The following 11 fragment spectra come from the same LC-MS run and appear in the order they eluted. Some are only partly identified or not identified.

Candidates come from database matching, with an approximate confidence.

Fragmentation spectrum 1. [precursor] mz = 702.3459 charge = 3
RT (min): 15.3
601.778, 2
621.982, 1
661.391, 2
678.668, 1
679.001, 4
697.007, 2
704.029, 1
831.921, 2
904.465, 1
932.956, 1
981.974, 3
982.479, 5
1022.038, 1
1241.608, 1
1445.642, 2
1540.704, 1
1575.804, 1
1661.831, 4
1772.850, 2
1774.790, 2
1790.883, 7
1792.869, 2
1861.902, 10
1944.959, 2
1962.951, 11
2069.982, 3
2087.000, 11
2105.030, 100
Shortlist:
1. AATAESYKQHNQDLINSSK (0.90)
Identified fragments:
661.391: y6
904.465: y8 +QD
1661.831: y14
1790.883: y15 +E
1861.902: y16 +A
1962.951: y17 +T
981.974: y17 2+
678.668: y18 3+ +A
1772.850: y15-H2O
1944.959: y17-H2O
1540.704: b14-NH3
2105.030: prec
982.479: y17 2+ isotope

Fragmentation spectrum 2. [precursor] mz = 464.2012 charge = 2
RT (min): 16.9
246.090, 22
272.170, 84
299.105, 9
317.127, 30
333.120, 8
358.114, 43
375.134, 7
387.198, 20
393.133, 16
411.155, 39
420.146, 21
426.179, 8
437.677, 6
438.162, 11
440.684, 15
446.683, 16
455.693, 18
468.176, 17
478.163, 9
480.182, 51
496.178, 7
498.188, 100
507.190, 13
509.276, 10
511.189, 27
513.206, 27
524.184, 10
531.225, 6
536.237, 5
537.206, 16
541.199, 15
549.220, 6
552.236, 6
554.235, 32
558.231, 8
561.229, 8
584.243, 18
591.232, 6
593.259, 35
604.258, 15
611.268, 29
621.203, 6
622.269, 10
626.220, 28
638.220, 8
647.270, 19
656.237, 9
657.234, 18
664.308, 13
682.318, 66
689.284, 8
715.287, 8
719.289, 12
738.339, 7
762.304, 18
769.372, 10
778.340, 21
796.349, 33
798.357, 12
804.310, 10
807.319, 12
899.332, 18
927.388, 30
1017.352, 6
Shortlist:
1. MNALSDPR, carrying an aluminium ion in place of three protons (+23.958 Da) at an undetermined site (0.90)
Identified fragments:
272.170: y2 +PR
411.155: y3 +D[Cation:Al]
498.188: y4 +S
611.268: y5 +L
796.349: y7 +NA
246.090: b2 +MN
317.127: b3 +A
480.182: y4-H2O
593.259: y5-H2O
778.340: y7-H2O
638.220: b6-H2O
927.388: prec

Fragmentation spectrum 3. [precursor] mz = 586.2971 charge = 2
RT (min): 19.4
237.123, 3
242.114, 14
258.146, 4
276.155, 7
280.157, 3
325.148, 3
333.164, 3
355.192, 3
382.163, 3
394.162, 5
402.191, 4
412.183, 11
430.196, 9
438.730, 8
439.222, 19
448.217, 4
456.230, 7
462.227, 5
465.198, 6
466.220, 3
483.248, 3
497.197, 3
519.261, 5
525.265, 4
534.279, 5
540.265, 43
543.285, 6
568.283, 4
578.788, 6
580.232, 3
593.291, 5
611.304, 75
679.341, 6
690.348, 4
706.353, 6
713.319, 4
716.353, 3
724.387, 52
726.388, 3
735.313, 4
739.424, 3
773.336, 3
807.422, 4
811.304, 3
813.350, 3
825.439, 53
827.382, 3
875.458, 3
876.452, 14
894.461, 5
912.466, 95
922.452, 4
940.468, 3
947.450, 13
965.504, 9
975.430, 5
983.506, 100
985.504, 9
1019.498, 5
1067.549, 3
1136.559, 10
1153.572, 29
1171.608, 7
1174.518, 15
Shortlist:
1. STASTIATYQ[Deamidated]K (0.99)
Identified fragments:
276.155: y2 +Q[Deamidated]K
439.222: y3 +Y
540.265: y4 +T
611.304: y5 +A
724.387: y6 +I
825.439: y7 +T
912.466: y8 +S
983.506: y9 +A
258.146: y2-H2O
593.291: y5-H2O
807.422: y7-H2O
894.461: y8-H2O
965.504: y9-H2O
483.248: y9-H2O 2+
242.114: b3-H2O
430.196: b5-H2O
394.162: int TYQ[Deamidated]
465.198: int ATYQ[Deamidated]

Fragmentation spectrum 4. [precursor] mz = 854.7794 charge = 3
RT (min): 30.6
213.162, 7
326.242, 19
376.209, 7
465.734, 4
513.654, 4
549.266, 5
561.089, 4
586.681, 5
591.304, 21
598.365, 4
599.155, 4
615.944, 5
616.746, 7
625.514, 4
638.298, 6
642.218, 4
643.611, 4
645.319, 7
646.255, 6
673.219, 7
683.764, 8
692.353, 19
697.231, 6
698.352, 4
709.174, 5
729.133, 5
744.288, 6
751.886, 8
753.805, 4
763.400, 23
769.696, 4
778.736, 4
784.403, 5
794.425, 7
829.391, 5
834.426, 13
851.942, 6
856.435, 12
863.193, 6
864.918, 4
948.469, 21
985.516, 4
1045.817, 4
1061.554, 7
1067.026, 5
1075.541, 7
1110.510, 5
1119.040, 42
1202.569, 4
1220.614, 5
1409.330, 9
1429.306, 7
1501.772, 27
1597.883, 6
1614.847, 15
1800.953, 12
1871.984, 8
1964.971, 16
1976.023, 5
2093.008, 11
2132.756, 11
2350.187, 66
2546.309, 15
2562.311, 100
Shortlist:
1. IVLSGQYARPTDAQ[Deamidated]INAATSQTQK (0.80)
Identified fragments:
591.304: y5
692.353: y6 +T
763.400: y7 +A
834.426: y8 +A
948.469: y9 +N
1061.554: y10 +I
1964.971: y18
2093.008: y19 +Q
1075.541: y20 2+ +G
1119.040: y21 2+ +S
2350.187: y22 +L
213.162: b2 +IV
326.242: b3 +L
598.365: b6 +SGQ
1501.772: b14
1614.847: b15 +I
465.734: y9-H2O 2+
1067.026: y20-NH3 2+
1110.510: y21-NH3 2+
856.435: b16-NH3 2+
2562.311: prec

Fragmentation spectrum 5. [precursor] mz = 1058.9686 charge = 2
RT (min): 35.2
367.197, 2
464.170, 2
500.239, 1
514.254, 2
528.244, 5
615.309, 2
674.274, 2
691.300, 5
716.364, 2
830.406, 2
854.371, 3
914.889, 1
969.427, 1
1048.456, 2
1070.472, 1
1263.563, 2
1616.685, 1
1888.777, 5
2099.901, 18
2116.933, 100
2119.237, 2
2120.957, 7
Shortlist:
1. NIN[Deamidated]GQYYNTSMNTTFGYK (0.70)
2. N[Deamidated]INGQYYNTSMNTTFGYK (0.15)
3. NINGQ[Deamidated]YYNTSMNTTFGYK (0.05)
Identified fragments (top candidate):
367.197: y3 +GYK
615.309: y5 +TF
716.364: y6 +T
830.406: y7 +N
1048.456: y9 +SM
1263.563: y11 +NT
528.244: b5
691.300: b6 +Y
854.371: b7 +Y
674.274: b6-NH3
2116.933: prec

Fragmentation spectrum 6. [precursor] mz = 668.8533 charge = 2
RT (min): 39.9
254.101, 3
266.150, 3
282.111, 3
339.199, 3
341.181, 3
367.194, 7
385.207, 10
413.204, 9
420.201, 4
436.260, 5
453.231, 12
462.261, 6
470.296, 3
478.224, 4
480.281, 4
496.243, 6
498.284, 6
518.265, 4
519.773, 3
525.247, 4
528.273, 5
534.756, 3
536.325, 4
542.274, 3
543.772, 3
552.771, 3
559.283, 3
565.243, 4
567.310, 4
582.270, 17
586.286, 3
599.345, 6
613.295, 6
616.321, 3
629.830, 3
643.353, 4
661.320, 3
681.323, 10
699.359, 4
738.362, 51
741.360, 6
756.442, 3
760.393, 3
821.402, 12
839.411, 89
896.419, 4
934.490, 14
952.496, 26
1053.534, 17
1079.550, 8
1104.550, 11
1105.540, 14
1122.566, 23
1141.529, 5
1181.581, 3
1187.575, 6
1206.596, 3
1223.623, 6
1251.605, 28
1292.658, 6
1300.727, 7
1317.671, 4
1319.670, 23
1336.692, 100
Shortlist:
1. LTS[Dehydrated]TITGVEMFR (0.90)
Identified fragments:
453.231: y3 +MFR
582.270: y4 +E
738.362: y6 +GV
839.411: y7 +T
420.201: y7 2+
952.496: y8 +I
1053.534: y9 +T
1122.566: y10 +S[Dehydrated]
1223.623: y11 +T
385.207: b4
498.284: b5 +I
599.345: b6 +T
565.243: y4-NH3
821.402: y7-H2O
934.490: y8-H2O
518.265: y9-H2O 2+
1104.550: y10-H2O
1105.540: y10-NH3
552.771: y10-H2O 2+
1206.596: y11-NH3
266.150: b3-H2O
367.194: b4-H2O
480.281: b5-H2O
470.296: a5
1336.692: prec

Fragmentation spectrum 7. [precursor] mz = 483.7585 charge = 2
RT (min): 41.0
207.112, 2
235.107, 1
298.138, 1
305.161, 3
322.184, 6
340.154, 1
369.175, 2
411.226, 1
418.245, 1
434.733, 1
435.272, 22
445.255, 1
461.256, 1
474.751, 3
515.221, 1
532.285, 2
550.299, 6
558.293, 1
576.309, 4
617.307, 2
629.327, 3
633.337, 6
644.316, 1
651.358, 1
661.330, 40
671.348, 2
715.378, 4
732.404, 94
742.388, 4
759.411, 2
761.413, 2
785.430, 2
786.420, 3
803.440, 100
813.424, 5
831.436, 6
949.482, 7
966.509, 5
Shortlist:
1. YAVT[Dehydrated]DLFR (0.85)
2. YAVTD[Dehydrated]LFR (0.05)
Identified fragments (top candidate):
322.184: y2 +FR
435.272: y3 +L
550.299: y4 +D
633.337: y5 +T[Dehydrated]
732.404: y6 +V
803.440: y7 +A
235.107: b2 +YA
305.161: y2-NH3
418.245: y3-NH3
532.285: y4-H2O
715.378: y6-NH3
785.430: y7-H2O
786.420: y7-NH3
207.112: a2
474.751: prec-H2O 2+
966.509: prec
298.138: int VT[Dehydrated]D
369.175: int AVT[Dehydrated]D
411.226: int VT[Dehydrated]DL

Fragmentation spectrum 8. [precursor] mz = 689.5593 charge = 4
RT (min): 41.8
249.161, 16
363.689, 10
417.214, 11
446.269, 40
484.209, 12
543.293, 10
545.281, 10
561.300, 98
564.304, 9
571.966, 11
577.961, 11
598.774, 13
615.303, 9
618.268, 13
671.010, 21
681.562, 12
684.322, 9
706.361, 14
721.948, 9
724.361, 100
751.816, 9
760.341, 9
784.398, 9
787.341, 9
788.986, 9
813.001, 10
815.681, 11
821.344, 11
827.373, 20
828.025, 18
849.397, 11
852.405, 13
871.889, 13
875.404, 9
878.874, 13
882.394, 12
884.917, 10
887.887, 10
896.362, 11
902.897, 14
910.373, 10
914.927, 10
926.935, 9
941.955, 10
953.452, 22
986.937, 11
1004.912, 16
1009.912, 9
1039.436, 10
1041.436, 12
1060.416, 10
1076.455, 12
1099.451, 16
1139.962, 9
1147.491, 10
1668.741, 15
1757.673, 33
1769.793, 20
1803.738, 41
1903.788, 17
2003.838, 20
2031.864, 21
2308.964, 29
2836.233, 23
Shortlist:
1. LYAQQWTEVQYPQETQYDLTGR, carrying a calcium ion in place of two protons (+37.947 Da) at an undetermined site (0.40)
Identified fragments:
446.269: y4
561.300: y5 +D
724.361: y6 +Y
852.405: y7 +Q
953.452: y8 +T
849.397: y14 2+
1076.455: y17 2+ +WTE[Cation:Ca]
1903.788: b15
2031.864: b16 +Q
543.293: y5-H2O
706.361: y6-H2O
249.161: a2

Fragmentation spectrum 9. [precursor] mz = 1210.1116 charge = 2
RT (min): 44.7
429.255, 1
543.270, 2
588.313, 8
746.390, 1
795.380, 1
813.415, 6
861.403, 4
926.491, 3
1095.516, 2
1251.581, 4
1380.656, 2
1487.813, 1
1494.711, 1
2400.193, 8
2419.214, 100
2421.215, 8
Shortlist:
1. NTLVN[Deamidated]GGGVILEGVYADGTPNTTR (0.75)
2. N[Deamidated]TLVNGGGVILEGVYADGTPNTTR (0.10)
Identified fragments (top candidate):
588.313: y5
746.390: y7 +GT
861.403: y8 +D
1095.516: y10 +YA
1251.581: y12 +GV
1380.656: y13 +E
543.270: b5
813.415: b9
926.491: b10 +I
795.380: y15-NH3 2+
2419.214: prec

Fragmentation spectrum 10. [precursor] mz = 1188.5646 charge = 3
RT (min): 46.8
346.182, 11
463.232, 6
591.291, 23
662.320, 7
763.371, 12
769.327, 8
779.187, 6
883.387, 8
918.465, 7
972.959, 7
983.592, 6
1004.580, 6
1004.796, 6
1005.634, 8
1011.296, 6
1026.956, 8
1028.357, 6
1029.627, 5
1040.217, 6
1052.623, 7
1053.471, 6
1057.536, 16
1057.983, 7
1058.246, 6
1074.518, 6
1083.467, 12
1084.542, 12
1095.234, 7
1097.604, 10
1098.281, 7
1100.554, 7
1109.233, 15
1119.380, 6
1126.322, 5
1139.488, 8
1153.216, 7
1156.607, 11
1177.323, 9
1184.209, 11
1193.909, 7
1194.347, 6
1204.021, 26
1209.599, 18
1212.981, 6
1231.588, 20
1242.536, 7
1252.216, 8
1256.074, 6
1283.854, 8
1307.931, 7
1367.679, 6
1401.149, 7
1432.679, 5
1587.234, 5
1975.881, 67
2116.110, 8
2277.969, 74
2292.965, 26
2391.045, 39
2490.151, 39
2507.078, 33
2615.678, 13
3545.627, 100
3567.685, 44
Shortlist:
1. AIGQSNEMLIVIDGM[Oxidation]PINN[Deamidated]GNNTNDGTTAQSSGGR (0.30)
2. AIGQSNEMLIVIDGM[Oxidation]PINNGNNTN[Deamidated]DGTTAQSSGGR (0.15)
3. AIGQSNEMLIVIDGM[Oxidation]PINNGNN[Deamidated]TNDGTTAQSSGGR (0.15)
4. AIGQSNEMLIVIDGM[Oxidation]PINNGN[Deamidated]NTNDGTTAQSSGGR (0.15)
Identified fragments (top candidate):
463.232: y5
591.291: y6 +Q
662.320: y7 +A
763.371: y8 +T
883.387: y18 2+
1975.881: y20 +PI
2507.078: y25
1432.679: y28 2+ +MLI
1057.536: b10
1156.607: b11 +V
2277.969: y23-NH3
1139.488: y23-NH3 2+
2391.045: y24-NH3
1367.679: b13-NH3

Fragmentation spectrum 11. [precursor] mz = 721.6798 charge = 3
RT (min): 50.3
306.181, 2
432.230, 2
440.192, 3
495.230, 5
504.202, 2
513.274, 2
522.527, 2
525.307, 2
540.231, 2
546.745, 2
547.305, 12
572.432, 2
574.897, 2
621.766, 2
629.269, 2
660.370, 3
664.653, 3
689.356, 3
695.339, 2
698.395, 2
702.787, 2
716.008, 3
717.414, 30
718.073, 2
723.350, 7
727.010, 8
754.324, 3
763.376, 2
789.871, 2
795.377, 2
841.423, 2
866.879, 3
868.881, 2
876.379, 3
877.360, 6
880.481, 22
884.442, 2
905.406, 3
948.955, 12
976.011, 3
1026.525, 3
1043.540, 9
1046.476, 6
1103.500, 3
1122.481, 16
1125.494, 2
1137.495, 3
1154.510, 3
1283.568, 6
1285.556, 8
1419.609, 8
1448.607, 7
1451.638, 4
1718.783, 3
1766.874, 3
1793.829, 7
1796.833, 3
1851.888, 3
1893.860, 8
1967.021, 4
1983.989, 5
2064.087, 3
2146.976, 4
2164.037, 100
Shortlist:
1. GNVVTNPGDLMYYGIDATIK with a sodium ion in place of a proton (+21.982 Da) (unlocalised) (0.40)
Identified fragments:
547.305: y5
717.414: y7 +GI
880.481: y8 +Y
1043.540: y9 +Y
789.871: y14 2+
1793.829: y16 +TN
876.379: b9
1283.568: b12 +LMY
432.230: y8-NH3 2+
1026.525: y9-NH3
513.274: y9-H2O 2+
716.008: prec-NH3 3+

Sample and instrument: The sample derives from Flavobacterium johnsoniae. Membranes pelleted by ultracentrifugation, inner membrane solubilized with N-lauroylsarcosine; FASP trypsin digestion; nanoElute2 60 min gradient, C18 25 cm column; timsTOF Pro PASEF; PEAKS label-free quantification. Protease used: trypsin. Data were collected on timsTOF Pro.